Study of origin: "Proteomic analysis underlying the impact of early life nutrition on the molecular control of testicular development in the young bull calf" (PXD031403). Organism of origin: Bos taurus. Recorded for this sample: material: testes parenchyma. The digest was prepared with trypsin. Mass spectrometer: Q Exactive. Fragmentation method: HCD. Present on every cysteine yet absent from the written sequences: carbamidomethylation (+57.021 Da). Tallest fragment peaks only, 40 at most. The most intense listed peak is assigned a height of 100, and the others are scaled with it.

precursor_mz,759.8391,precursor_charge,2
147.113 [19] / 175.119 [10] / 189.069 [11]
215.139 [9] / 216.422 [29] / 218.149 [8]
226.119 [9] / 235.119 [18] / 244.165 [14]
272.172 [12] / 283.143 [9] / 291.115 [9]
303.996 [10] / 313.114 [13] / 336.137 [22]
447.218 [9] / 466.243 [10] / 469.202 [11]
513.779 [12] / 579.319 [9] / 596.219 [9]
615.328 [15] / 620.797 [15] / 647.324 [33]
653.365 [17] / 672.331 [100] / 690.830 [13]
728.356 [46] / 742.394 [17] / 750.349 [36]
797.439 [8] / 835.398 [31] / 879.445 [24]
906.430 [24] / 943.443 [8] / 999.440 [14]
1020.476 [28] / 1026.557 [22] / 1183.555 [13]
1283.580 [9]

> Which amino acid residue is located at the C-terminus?
The residue is lysine (K).

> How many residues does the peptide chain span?
13 residues.

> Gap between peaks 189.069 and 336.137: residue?
gap=147.068; residue=phenylalanine (F); residue mass=147.068

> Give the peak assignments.
147.113 -> y1 +K, 447.218 -> y4 +QDG, 672.331 -> y6 +PQ, 835.398 -> y7 +Y, 906.430 -> y8 +A, 1020.476 -> y9 +N, 189.069 -> b2 +GM, 336.137 -> b3 +F, 596.219 -> b5-NH3, 469.202 -> internal PQQD

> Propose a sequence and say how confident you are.
GMFYNAYPQQDGK [0.99]

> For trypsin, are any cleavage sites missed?
No.

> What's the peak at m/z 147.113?
Assignment for m/z 147.113: y1, i.e. the last residue (K), charge 1+.

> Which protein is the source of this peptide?
Prolyl endopeptidase (PREP, Q9XTA2), residues 184 to 196.